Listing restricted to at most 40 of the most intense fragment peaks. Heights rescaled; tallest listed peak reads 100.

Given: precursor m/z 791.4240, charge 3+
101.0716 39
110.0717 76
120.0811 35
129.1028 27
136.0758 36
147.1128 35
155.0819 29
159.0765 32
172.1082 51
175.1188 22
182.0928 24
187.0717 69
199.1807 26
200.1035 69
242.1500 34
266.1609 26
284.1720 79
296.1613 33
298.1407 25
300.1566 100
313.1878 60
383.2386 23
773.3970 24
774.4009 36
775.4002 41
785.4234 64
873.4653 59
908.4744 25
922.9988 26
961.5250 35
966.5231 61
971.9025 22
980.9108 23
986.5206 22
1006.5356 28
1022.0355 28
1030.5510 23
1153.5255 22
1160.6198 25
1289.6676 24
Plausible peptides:
1. QALQSVTELLEAQHNDVLVHK (prob. 99%)
PTMs: none
Chemical formula: C103H170N30O34
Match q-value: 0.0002
Protein: Condensin-2 complex subunit D3 (NCAPD3, A0A8V1A9M5)
Protein's organism: Gallus gallus
Residues whose order the peaks leave open: Q1-A2, T7-L10, A12-Q13, H14-L18
Peaks accounted for: 101.0716 a1, 110.0717 immonium H, 129.1028 y1-H2O, 147.1128 y1, 172.1082 a2, 182.0928 b2-H2O, 200.1035 b2, 242.1500 internal-LQ, 266.1609 y2-H2O, 284.1720 y2, 296.1613 b3-NH3, 313.1878 b3, 383.2386 y3, 785.4234 precursor-H2O^3, 873.4653 y15^2, 922.9988 y16^2, 961.5250 y8, 966.5231 y17^2, 986.5206 b18-H2O^2, 1022.0355 y18-NH3^2, 1030.5510 y18^2, 1160.6198 y10, 1289.6676 y11

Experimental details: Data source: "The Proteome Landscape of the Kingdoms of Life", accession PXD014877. Experimental condition: organism: Gallus gallus; fraction: high-pH fraction 7. Protease for the digest: trypsin. Acquired on Q Exactive with HCD.